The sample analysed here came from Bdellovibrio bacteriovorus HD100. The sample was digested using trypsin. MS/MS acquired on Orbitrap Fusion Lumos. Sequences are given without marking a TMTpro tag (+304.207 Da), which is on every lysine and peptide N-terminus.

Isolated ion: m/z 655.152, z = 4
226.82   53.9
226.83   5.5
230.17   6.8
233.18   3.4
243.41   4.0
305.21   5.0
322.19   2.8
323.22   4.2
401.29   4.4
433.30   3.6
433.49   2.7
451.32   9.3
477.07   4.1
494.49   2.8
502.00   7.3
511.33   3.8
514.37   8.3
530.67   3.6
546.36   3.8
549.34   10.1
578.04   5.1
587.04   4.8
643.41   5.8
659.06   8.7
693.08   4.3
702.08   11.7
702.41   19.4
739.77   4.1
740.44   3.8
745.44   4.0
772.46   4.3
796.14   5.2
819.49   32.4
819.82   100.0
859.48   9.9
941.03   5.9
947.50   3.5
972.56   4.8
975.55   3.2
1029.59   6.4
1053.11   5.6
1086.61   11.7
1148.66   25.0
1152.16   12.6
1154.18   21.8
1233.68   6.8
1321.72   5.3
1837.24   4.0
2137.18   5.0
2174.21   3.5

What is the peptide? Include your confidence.
KKQSFGGLSEEILLR
Confidence in the match: 0.99

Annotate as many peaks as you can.
401.29 -> y3+, 514.37 -> y4+, 643.41 -> y5+, 772.46 -> y6+, 859.48 -> y7+, 972.56 -> y8+, 1029.59 -> y9+, 1086.61 -> y10+, 1233.68 -> y11+, 941.03 -> y14++, 433.30 -> b3+++, 511.33 -> b5+++, 549.34 -> b7+++, 587.04 -> b8+++, 659.06 -> b10+++, 702.08 -> b11+++, 739.77 -> b12+++, 305.21 -> whole tag, 702.41 -> b11+++ 13C

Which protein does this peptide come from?
2-oxoisovalerate dehydrogenase subunit alpha (Bd0972, Q6MP90), residues 43 to 57.

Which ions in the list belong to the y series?
y3, y4, y5, y6, y7, y8, y9, y10, y11 and y14.

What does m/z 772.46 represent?
The m/z 772.46 peak is y6+, meaning the last 6 residues (EEILLR), charge 1+.

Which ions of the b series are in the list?
b3, b5, b7, b8, b10, b11 and b12.